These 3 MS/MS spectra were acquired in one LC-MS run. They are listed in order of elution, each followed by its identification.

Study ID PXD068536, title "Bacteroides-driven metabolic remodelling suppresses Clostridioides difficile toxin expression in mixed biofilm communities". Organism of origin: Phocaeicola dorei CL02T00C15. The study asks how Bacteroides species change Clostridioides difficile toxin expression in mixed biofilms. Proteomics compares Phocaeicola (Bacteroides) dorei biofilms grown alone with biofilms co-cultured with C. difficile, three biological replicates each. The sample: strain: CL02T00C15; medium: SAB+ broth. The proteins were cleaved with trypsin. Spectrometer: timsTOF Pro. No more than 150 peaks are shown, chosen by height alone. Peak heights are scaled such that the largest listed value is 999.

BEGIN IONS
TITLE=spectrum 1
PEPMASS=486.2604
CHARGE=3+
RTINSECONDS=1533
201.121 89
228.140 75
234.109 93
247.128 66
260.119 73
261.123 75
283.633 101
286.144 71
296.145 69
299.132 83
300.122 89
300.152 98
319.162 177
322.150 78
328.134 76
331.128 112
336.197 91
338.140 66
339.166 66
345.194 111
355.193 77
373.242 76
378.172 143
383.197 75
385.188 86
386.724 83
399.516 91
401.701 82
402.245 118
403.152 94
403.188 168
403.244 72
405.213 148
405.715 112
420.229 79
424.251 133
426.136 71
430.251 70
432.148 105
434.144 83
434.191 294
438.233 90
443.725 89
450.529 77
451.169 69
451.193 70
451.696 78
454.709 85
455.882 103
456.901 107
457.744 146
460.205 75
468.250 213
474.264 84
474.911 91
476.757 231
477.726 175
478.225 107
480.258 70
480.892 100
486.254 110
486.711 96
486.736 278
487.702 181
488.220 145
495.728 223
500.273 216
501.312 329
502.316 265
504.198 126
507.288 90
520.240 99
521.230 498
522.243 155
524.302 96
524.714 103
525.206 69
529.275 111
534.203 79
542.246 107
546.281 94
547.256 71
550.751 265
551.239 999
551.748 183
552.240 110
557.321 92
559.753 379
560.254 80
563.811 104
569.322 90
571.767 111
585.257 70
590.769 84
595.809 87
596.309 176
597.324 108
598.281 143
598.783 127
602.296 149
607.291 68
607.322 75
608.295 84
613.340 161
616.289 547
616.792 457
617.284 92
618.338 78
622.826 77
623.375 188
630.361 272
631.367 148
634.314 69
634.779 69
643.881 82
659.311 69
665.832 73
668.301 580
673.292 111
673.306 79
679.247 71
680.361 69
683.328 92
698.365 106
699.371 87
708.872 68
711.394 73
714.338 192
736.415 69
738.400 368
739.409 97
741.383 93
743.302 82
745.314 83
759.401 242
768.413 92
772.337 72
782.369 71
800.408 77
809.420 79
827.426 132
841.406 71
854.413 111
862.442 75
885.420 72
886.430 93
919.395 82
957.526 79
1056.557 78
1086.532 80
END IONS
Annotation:
402.245  y(3) +QVR
501.312  y(4) +V
630.361  y(5) +E
759.401  y(6) +E
1086.532  y(9) +EPT
608.295  y(10)++ +E
500.273  b(4)
597.324  b(5) +P
698.365  b(6) +T
827.426  b(7) +E
613.340  y(5)-NH3
741.383  y(6)-H2O
680.361  b(6)-H2O
809.420  b(7)-H2O
405.213  b(7)-H2O++
480.258  precursor-H2O+++
405.715  b(7)-H2O++ iso1
631.367  y(5) iso1
699.371  b(6) iso1
Best match: LKEEPTEEVQVR, high
Modified residues: none

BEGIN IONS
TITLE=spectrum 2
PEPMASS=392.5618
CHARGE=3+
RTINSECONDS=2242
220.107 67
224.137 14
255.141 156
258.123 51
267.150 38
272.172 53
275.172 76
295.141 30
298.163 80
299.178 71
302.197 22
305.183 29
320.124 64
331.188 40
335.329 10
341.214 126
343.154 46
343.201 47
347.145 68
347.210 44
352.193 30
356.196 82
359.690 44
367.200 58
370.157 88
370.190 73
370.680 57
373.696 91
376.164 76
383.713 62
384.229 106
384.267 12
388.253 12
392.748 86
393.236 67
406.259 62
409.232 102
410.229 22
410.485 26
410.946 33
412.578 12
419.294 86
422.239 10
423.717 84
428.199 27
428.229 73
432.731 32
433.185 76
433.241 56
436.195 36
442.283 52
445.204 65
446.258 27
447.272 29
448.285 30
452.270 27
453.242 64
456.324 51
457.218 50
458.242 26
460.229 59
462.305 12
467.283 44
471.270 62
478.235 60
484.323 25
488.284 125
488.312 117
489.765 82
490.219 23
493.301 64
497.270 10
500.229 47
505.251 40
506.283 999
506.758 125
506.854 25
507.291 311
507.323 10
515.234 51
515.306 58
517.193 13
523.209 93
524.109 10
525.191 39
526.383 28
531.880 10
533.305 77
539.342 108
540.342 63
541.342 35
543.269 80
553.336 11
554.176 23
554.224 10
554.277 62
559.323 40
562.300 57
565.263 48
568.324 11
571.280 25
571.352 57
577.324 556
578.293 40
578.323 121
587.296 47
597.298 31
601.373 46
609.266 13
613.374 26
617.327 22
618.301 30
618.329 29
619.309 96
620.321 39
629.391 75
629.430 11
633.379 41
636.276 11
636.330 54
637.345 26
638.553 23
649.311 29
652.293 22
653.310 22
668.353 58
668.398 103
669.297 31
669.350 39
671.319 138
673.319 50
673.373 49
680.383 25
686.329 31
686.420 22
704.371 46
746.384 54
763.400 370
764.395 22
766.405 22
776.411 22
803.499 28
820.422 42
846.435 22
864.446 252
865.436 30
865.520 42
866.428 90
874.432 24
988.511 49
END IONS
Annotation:
272.172  y(2) +PR
409.232  y(3) +H
506.283  y(4) +P
577.324  y(5) +A
763.400  y(6) +W
864.446  y(7) +T
432.731  y(7)++
255.141  y(2)-NH3
746.384  y(6)-NH3
373.696  y(6)-NH3++
846.435  y(7)-H2O
423.717  y(7)-H2O++
507.291  y(4) iso1
578.323  y(5) iso1
Best match: VVLTWAPHPR, very high
Modified residues: none

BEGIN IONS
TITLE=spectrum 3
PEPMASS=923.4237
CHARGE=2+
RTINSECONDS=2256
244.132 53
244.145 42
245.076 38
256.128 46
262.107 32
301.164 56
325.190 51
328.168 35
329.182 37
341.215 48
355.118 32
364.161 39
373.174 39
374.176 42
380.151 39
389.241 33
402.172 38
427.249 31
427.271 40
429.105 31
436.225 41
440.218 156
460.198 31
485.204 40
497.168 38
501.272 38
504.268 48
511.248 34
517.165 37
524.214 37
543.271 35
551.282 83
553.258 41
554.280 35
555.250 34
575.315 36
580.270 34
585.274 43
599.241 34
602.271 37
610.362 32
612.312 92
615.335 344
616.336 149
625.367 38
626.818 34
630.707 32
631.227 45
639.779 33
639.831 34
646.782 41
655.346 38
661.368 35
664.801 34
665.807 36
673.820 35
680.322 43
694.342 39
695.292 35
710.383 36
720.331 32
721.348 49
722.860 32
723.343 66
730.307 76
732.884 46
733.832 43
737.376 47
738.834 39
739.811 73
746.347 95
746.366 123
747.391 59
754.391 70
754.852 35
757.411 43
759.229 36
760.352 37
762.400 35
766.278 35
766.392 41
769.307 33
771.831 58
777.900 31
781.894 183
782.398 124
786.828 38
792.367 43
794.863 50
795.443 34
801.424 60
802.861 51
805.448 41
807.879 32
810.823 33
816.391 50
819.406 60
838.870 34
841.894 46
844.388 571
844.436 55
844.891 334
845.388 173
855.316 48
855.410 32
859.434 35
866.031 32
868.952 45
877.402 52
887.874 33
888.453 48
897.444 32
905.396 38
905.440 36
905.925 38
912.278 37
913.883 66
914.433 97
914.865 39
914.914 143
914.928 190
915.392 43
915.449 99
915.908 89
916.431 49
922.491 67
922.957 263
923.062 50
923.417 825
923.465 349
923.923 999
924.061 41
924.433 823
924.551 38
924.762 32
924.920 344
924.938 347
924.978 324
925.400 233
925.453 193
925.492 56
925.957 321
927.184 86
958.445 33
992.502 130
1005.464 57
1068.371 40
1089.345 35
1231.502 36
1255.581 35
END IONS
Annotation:
389.241  y(3) +EIK
615.335  y(5) +PE
746.366  y(6) +M
877.402  y(7) +M
1005.464  y(8) +Q
844.388  y(14)++
256.128  b(3) +GTP
1231.502  b(11)
730.307  y(12)-H2O++
580.270  b(6)-H2O
695.292  b(7)-H2O
914.433  precursor-H2O++
914.914  precursor-NH3++
923.417  precursor++
616.336  y(5) iso1
844.891  y(14)++ iso1
845.388  y(14)++ iso2
914.928  precursor-H2O++ iso1
923.923  precursor++ iso1
924.433  precursor++ iso2
Best match: GTPINDDQQMMPEEIK, high
Modified residues: none